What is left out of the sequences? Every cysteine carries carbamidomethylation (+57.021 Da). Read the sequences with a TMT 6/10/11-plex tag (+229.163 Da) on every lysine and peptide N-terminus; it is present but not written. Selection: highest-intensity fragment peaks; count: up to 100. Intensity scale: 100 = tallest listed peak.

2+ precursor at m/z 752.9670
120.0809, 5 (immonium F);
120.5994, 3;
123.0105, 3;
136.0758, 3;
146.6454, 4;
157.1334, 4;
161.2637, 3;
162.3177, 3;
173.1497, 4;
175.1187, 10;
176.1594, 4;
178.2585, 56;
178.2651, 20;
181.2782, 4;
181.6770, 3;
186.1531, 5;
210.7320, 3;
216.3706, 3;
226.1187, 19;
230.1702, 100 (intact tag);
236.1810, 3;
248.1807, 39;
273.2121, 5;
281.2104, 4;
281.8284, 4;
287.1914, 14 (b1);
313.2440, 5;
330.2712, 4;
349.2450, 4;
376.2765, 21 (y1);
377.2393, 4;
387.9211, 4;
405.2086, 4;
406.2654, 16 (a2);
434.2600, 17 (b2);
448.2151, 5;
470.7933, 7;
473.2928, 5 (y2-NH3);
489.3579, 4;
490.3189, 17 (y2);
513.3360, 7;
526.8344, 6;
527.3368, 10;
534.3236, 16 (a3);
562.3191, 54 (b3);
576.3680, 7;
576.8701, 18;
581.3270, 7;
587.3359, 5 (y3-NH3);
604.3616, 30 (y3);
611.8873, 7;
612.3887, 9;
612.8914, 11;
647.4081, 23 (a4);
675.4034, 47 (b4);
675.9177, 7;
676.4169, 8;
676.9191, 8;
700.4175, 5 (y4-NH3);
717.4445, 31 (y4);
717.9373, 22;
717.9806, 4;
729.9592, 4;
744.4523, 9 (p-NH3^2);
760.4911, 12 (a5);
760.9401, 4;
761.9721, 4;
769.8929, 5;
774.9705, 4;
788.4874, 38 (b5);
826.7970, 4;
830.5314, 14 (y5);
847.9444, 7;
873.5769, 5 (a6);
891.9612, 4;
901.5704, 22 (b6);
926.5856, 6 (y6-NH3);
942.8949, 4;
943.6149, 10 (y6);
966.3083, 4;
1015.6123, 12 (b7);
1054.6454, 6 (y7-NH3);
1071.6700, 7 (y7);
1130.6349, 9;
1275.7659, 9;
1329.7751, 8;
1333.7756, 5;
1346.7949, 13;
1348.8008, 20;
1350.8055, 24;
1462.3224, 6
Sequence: GFQLLLNNK (confidence 0.99)
Explained intensity: 51%
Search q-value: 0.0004
Order taken from the database: none

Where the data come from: Species sampled: Cricetulus griseus. Conditions of this sample: tmt channels: CHO-K1-IgG cells, CHL-YN-IgG cells, lung tissue (triplicates); fraction: 23. The digestion used trypsin. Mass spectrometer Orbitrap Fusion Lumos, fragmentation HCD.